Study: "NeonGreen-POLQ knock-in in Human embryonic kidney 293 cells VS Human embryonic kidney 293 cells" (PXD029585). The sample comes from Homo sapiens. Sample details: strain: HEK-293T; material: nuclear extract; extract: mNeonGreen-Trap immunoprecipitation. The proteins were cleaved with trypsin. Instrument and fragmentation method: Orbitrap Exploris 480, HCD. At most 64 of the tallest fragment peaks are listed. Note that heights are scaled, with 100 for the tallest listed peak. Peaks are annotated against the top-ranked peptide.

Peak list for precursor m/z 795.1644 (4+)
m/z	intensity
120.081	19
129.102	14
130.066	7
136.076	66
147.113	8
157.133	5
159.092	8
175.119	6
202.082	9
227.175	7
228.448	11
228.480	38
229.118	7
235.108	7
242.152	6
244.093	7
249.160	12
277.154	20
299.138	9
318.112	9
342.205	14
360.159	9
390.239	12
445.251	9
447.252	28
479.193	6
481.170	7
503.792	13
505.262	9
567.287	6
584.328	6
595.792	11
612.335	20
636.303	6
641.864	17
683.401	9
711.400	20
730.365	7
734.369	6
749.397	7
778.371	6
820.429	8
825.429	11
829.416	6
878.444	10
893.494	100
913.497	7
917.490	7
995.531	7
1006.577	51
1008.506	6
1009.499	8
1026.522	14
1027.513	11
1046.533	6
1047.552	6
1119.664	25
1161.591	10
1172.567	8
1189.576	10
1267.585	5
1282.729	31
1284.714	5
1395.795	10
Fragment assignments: 893.49 (y8); 136.08 (imm(Y)); 1006.58 (y9); 1282.73 (y11); 447.25 (y8^2); 1119.66 (y10); 277.15 (int(LY)); 612.34 (b6); 711.40 (b7); 641.86 (y11^2); 1026.52 (b10); 503.79 (y9^2); 249.16 (int(LY-CO)); 390.24 (int(LLY)); 825.43 (b8); 1189.58 (b11); 1395.80 (y12); 505.26 (int(DLLY)); 360.16 (int(MDL)); 445.25 (y4); 318.11 (int(AMD)); 683.40 (a7); 202.08 (int(NS)); 1009.50 (b10-NH3); 1172.57 (b11-NH3); 229.12 (int(DL)); 481.17 (int(YAMD)); 235.11 (int(YA)); 913.50 (y16^2); 227.18 (int(LL)); 175.12 (y1); 1008.51 (b10-H2O); 242.15 (int(IQ)); 584.33 (a6)
Match: GRGPLMVNSNYYAMDLLYILPTHIQAAR
Reliability: 0.90
Lower-ranked matches: none
Modifications: none | Chemical formula: C143H225N39O39S2 | Protein: Carnitine O-palmitoyltransferase 1, liver isoform (CPT1A, P50416) | Protein positions: 244-271 | Order taken from the database: G1-M6, S9-N10, A13-L16, P21-I24, Q25-A27